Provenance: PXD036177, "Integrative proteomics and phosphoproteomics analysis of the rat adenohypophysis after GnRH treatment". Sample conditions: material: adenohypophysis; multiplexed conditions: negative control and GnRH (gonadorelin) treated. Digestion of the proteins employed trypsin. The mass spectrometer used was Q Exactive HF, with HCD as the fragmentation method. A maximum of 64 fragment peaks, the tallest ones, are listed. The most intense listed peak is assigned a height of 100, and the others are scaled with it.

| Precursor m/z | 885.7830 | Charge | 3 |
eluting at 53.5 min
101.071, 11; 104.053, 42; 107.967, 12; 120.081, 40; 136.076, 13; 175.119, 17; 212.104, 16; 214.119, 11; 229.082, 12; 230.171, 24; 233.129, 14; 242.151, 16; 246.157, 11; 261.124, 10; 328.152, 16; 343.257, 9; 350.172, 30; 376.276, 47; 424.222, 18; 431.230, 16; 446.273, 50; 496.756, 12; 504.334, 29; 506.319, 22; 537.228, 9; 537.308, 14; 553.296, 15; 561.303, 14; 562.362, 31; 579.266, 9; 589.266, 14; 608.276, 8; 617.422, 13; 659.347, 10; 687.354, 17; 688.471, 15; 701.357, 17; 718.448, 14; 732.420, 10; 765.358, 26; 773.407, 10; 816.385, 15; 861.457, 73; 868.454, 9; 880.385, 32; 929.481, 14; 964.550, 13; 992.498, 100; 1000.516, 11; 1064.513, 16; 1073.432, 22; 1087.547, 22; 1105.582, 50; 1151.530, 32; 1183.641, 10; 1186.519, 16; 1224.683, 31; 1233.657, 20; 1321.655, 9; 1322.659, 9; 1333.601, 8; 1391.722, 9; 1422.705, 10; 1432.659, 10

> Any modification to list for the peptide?
Yes, report a TMT 6/10/11-plex tag on the N-terminus, oxidation on M17 and deamidation on N18.

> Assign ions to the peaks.
101.071 is imm. Q | 104.053 is imm. M | 136.076 is imm. Y | 175.119 is y1 | 230.171 is cleaved tag | 233.129 is internal-YP-28 | 242.151 is internal-IQ | 246.157 is y2 | 261.124 is internal-YP | 343.257 is b1 | 446.273 is y4 | 506.319 is b2 | 561.303 is y5 | 701.357 is y7-64 | 732.420 is b4 | 765.358 is y7 | 816.385 is y8-64 | 861.457 is b5 | 880.385 is y8 | 992.498 is b6 | 1064.513 is y10 | 1087.547 is y11-64 | 1105.582 is b7 | 1151.530 is y11 | 1233.657 is b8 | 1321.655 is y13 | 1322.659 is y13 M+1 | 1391.722 is b10 | 1422.705 is y14

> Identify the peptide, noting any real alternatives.
[TMT6plex]-IYPEEMIQTGISAIDGM[Oxidation]N[Deamidated]SIAR [99%]

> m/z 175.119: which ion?
m/z 175.119 is y1: the last residue (R), charge 1+.